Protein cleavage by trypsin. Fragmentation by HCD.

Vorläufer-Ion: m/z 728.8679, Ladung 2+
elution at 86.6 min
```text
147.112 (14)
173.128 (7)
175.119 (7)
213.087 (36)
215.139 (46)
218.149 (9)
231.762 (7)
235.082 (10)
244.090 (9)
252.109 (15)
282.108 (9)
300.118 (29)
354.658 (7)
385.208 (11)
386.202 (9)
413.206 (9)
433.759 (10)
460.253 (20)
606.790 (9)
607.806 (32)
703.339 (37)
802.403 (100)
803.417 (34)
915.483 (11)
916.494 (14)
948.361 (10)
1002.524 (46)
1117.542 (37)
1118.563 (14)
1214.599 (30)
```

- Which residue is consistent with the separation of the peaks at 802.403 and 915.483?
  It works out to 113.080, which fits leucine or isoleucine (L/I) (residue mass 113.084).

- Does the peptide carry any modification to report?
  No, nothing to report.

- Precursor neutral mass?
  The calculation (m/z − 1.00728) × 2 returns 1455.721 Da.

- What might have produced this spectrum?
  1. EIPDSIVNESTPR 99%

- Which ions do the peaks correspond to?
  175.119 [y1] | 460.253 [y4] | 703.339 [y6] | 802.403 [y7] | 915.483 [y8] | 1002.524 [y9] | 1117.542 [y10] | 1214.599 [y11] | 607.806 [y11^2] | 215.139 [a2] | 213.087 [int(PD)] | 282.108 [int(PDS-H2O)] | 300.118 [int(PDS)] | 413.206 [int(IPDS)]